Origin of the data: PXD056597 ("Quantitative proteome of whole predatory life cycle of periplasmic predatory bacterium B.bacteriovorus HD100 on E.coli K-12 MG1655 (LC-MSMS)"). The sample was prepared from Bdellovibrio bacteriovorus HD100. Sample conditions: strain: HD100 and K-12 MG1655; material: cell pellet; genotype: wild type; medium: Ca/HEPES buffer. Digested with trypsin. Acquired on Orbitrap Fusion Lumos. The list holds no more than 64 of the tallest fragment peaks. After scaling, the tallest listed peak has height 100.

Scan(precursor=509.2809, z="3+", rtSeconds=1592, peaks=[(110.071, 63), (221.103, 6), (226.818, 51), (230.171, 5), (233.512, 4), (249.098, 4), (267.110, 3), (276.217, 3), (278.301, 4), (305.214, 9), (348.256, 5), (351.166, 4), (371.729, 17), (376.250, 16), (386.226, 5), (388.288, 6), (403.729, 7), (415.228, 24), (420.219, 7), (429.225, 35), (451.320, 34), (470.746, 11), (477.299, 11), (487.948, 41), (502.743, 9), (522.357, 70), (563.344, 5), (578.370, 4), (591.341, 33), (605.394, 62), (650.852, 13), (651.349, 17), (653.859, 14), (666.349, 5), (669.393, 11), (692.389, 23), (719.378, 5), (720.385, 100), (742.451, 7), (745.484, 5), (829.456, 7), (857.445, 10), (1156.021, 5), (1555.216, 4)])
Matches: {"(+304.21)-ATNEHM(+15.99)AK(+304.21)": 0.99}
PTMs: a TMTpro tag on the N-terminus, oxidation on M6 and a TMTpro tag on K8
Elemental formula: C52[13C]14H110N14[15N]4O20S
Monoisotopic mass: 1524.8216 Da
Error: -0.4 ppm
Matched intensity: 74%
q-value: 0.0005
Source protein: Thiamine pyrimidine synthase (nrtA, Q6MLI9)
Residues: 242-249
Species: Bdellovibrio bacteriovorus
Neutral mass: 1524.821 Da
Order not fixed by the main ion series: none
Matched peaks: [(110.07, "imm. H"), (249.10, "int. EH-H2O"), (267.11, "int. EH"), (305.21, "cleaved tag"), (348.26, "a1"), (371.73, "y4-CH4SO^2+"), (376.25, "b1"), (403.73, "y4^2+"), (420.22, "b5-H2O^2+"), (429.23, "b5^2+"), (451.32, "y1"), (477.30, "b2"), (487.95, "p-CH4SO^3+"), (502.74, "b6^2+"), (522.36, "y2"), (563.34, "a3"), (591.34, "b3"), (605.39, "y3-CH4SO"), (669.39, "y3"), (692.39, "a4"), (720.39, "b4"), (742.45, "y4-CH4SO"), (857.45, "b5")]